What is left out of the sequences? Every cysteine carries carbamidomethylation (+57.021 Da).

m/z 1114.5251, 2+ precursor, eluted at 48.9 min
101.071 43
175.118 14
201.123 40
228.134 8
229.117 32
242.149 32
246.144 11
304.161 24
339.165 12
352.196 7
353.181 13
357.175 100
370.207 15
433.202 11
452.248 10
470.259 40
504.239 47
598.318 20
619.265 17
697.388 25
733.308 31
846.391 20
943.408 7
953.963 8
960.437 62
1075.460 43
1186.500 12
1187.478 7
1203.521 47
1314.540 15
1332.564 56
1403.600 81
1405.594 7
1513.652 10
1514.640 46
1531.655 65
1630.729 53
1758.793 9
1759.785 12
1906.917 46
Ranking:
1. DLQLQVQAEQDNLNDAEER: 99%
Modifications: none
Molecular formula: C90H146N28O38
Calculated monoisotopic mass: 2227.0353 Da
Precursor error: +0.2 ppm
Share of listed intensity explained: 91%
Protein: Myosin-6 (Myh6, Q02566)
Residues: 888-906
Species: Mus musculus
Precursor neutral mass: 2227.036 Da
Cleavage: one end was not made by the enzyme
Explained peaks: y1 (175.118), y2 (304.161), y3 (433.202), y4 (504.239), y5 (619.265), y6 (733.308), y7 (846.391), y8 (960.437), y9 (1075.460), y10 (1203.521), y11 (1332.564), y12 (1403.600), y13 (1531.655), y14 (1630.729), y15 (1758.793), b2 (229.117), b3 (357.175), b4 (470.259), b5 (598.318), b6 (697.388), y8-17 (943.408), y10-17 (1186.500), y11-18 (1314.540), y13-18 (1513.652), y13-17 (1514.640), b3-18 (339.165), b4-18 (452.248), a2 (201.123), internal QV (228.134), internal LQ (242.149), internal QLQ (370.207), imm Q (101.071), y15+i (1759.785)

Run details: The sample was taken from Mus musculus. The sample: material: heart. Proteolytic enzyme: trypsin. Run on Q Exactive.